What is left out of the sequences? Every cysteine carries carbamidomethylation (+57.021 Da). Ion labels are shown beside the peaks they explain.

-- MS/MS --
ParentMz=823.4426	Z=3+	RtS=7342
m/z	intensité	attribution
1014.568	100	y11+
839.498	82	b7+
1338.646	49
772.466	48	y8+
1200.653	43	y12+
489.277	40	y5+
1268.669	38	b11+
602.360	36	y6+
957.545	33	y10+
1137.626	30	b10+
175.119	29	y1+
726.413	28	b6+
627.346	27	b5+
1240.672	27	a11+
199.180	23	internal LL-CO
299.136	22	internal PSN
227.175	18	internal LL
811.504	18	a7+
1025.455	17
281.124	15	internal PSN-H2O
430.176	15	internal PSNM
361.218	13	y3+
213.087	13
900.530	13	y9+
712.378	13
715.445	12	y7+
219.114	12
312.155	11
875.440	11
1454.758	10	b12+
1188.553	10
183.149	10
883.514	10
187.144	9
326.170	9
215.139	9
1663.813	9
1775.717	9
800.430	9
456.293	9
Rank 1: VRELEVLPSNMWGGQGLLGASVR (prob. 0.50) or VRELEVIPSNMWGGQGLLGASVR (prob. 0.50)

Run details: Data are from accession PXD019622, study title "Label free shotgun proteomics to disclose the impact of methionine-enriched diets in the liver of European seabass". The analysed material came from Dicentrarchus labrax. Sample details: material: liver; time: 85 days of feeding. Cleaved with trypsin. Spectrometer: Q Exactive.